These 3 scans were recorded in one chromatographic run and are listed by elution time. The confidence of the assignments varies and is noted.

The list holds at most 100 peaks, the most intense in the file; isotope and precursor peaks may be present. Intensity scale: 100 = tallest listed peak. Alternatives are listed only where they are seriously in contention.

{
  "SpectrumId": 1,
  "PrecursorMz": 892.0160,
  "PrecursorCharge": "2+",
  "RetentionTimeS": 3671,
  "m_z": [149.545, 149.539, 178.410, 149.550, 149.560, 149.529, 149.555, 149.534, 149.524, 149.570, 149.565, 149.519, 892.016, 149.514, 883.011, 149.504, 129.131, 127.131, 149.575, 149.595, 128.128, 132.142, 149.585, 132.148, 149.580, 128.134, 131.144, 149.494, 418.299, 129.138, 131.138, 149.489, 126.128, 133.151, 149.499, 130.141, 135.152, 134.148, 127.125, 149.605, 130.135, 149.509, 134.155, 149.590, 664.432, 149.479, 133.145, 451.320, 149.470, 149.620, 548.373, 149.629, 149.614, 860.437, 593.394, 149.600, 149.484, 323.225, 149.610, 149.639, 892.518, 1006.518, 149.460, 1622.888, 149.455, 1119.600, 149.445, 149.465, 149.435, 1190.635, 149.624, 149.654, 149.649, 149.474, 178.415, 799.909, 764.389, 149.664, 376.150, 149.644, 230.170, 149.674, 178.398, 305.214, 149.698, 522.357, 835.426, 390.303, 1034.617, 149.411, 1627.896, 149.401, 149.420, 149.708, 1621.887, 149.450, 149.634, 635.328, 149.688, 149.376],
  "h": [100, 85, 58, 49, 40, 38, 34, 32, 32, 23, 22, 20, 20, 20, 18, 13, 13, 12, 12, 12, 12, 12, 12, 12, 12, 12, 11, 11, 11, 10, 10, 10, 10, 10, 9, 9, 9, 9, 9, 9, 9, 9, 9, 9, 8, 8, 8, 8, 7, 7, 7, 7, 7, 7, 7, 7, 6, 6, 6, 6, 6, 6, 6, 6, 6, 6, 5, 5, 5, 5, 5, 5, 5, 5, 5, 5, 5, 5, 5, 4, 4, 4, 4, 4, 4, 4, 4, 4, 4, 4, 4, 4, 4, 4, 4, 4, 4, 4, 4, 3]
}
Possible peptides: {"(tmtpro)-LW(ox)EEQLAAAK(tmtpro)": "possible, 40%", "something else": "possible, 60%"}
Precursor neutral mass: 1782.017 Da
What each peak is:
* 126.128 = tag reporter
* 127.125 = tag reporter
* 127.131 = tag reporter
* 128.128 = tag reporter
* 128.134 = tag reporter
* 129.131 = tag reporter
* 129.138 = tag reporter
* 130.135 = tag reporter
* 130.141 = tag reporter
* 131.138 = tag reporter
* 131.144 = tag reporter
* 132.142 = tag reporter
* 132.148 = tag reporter
* 133.145 = tag reporter
* 133.151 = tag reporter
* 134.148 = tag reporter
* 134.155 = tag reporter
* 135.152 = tag reporter
* 305.214 = cleaved tag
* 390.303 = a1
* 418.299 = b1
* 451.320 = y1
* 522.357 = y2
* 593.394 = y3
* 664.432 = y4
* 883.011 = precursor-H2O++
* 892.016 = precursor++
* 892.518 = precursor++ iso1
* 1006.518 = b5
* 1034.617 = y7
* 1119.600 = b6
* 1190.635 = b7

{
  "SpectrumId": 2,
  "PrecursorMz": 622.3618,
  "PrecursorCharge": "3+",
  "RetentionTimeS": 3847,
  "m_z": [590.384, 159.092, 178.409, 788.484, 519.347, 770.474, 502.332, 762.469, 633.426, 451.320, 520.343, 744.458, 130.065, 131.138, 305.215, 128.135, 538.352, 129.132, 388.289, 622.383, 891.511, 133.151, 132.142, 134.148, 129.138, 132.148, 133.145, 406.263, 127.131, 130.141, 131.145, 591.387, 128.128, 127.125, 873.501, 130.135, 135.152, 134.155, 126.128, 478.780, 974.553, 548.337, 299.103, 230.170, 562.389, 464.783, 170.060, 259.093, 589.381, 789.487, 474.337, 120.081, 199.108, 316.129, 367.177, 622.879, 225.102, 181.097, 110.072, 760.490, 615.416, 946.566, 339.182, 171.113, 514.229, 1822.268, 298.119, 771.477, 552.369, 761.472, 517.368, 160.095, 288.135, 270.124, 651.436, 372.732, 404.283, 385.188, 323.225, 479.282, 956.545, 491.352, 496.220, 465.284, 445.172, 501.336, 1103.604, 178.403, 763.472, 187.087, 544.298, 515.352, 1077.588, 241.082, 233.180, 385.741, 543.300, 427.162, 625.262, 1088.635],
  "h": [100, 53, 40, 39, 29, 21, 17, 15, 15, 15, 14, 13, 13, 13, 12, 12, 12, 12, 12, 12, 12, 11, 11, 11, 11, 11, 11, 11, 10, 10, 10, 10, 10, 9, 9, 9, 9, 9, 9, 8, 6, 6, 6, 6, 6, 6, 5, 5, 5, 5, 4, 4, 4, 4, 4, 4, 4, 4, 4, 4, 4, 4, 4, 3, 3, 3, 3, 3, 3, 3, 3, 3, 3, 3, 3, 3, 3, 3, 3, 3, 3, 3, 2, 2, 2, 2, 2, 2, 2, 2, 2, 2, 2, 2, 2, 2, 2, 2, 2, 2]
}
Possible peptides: {"(tmtpro)-TLAPTWEELS(-h2o)K(tmtpro)": "probable, 85%", "something else": "unlikely, 15%"}
Explained intensity: 76%; Organism: Homo sapiens; Precursor neutral mass: 1864.064 Da
What each peak is:
* 126.128 = tag reporter
* 127.125 = tag reporter
* 127.131 = tag reporter
* 128.128 = tag reporter
* 128.135 = tag reporter
* 129.132 = tag reporter
* 129.138 = tag reporter
* 130.135 = tag reporter
* 130.141 = tag reporter
* 131.138 = tag reporter
* 131.145 = tag reporter
* 132.142 = tag reporter
* 132.148 = tag reporter
* 133.145 = tag reporter
* 133.151 = tag reporter
* 134.148 = tag reporter
* 134.155 = tag reporter
* 135.152 = tag reporter
* 159.092 = imm. W
* 160.095 = imm. W iso1
* 171.113 = int. PT-CO
* 181.097 = int. PT-H2O
* 199.108 = int. PT
* 241.082 = int. EE-H2O
* 259.093 = int. EE
* 270.124 = int. TW-H2O
* 288.135 = int. TW
* 298.119 = int. WE-H2O
* 305.215 = cleaved tag
* 316.129 = int. WE
* 367.177 = int. PTW-H2O
* 372.732 = y4-H2O++
* 385.188 = int. PTW
* 406.263 = b1
* 427.162 = int. WEE-H2O
* 445.172 = int. WEE
* 451.320 = y1
* 491.352 = a2
* 501.336 = b2-H2O
* 502.332 = y2-H2O
* 514.229 = int. PTWE
* 519.347 = b2
* 520.343 = y2
* 562.389 = a3
* 590.384 = b3
* 591.387 = b3 iso1
* 615.416 = y3-H2O
* 633.426 = y3
* 744.458 = y4-H2O
* 760.490 = a5
* 762.469 = y4
* 763.472 = y4 iso1
* 770.474 = b5-H2O
* 771.477 = b5-H2O iso1
* 788.484 = b5
* 789.487 = b5 iso1
* 873.501 = y5-H2O
* 891.511 = y5
* 956.545 = b6-H2O
* 1077.588 = y6
* 1103.604 = b7

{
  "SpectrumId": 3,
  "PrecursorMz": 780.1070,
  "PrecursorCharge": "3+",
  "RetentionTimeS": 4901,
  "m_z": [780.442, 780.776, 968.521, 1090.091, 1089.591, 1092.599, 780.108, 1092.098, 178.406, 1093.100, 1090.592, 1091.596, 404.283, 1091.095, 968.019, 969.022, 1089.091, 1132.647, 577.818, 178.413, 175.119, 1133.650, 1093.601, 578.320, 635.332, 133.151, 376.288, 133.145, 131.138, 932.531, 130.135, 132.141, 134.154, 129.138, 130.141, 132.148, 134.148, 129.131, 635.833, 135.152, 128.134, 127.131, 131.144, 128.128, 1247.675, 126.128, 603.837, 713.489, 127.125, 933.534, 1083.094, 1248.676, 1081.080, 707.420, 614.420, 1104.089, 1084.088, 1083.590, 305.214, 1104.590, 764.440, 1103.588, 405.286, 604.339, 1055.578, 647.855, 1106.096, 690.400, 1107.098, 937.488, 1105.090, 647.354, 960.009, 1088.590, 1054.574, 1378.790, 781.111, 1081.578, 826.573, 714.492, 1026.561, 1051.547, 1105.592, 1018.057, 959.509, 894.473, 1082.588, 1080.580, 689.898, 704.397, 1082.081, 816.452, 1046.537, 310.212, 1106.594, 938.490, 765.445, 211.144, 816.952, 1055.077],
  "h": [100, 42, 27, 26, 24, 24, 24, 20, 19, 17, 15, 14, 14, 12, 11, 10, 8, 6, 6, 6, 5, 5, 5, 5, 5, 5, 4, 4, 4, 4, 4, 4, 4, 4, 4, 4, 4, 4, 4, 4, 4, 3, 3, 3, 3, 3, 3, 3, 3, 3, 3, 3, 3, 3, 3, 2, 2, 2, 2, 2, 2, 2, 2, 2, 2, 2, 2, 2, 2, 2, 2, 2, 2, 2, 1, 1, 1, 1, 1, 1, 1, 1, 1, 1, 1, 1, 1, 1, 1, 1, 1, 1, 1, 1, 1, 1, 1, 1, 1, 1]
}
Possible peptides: {"(tmtpro)-VPIVIQDDSLPAGPPPQIR plus a sodium ion in place of a proton (+21.982 Da), site not determined": "probable, 90%"}
Organism: Homo sapiens; Precursor neutral mass: 2337.299 Da
What each peak is:
* 126.128 = tag reporter
* 127.125 = tag reporter
* 127.131 = tag reporter
* 128.128 = tag reporter
* 128.134 = tag reporter
* 129.131 = tag reporter
* 129.138 = tag reporter
* 130.135 = tag reporter
* 130.141 = tag reporter
* 131.138 = tag reporter
* 131.144 = tag reporter
* 132.141 = tag reporter
* 132.148 = tag reporter
* 133.145 = tag reporter
* 133.151 = tag reporter
* 134.148 = tag reporter
* 134.154 = tag reporter
* 135.152 = tag reporter
* 175.119 = y1
* 305.214 = cleaved tag
* 310.212 = int. PIV
* 376.288 = a1
* 404.283 = b1
* 405.286 = b1 iso1
* 614.420 = b3
* 635.332 = y12++
* 635.833 = y12++ iso1
* 690.400 = y6-NH3
* 707.420 = y6
* 713.489 = b4
* 714.492 = b4 iso1
* 764.440 = y7
* 765.445 = y7 iso1
* 780.108 = precursor+++
* 826.573 = b5
* 932.531 = y9
* 933.534 = y9 iso1
* 959.509 = y18-NH3++
* 960.009 = y18-NH3++ iso1
* 968.019 = y18++
* 1132.647 = y11
* 1133.650 = y11 iso1

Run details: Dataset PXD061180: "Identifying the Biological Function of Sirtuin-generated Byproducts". Taxon: Homo sapiens. Conditions of this sample: strain: HCT116; material: cell lysate; extract: soluble fraction after 48-58 °C heat gradient; multiplexed treatments: water control, O-acetyl-ADP-ribose, ADP-ribose, nicotinamide, NAD, AMP (1 mM each). The digesting enzyme was trypsin. Which instrument and fragmentation? Orbitrap Fusion Lumos and HCD.